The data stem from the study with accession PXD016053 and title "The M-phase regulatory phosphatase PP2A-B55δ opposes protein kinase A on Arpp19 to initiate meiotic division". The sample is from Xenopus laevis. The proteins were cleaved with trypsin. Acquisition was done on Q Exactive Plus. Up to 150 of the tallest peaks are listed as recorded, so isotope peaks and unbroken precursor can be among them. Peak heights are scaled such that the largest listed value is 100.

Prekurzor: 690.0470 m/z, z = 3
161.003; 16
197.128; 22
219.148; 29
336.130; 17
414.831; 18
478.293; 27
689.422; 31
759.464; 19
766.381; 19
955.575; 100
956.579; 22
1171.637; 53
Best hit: QLQSQAQISEPVLEELKK (prob. 60%); else something unlisted (prob. 40%)
Precursor neutral mass: 2067.119 Da
Fragment matches:
- y6, 759.46
- y8 +PV, 955.58
- y8++, 478.29
- y10 +SE, 1171.64
- b7-H2O, 766.38
- internal PV, 197.13
- y8 13C, 956.58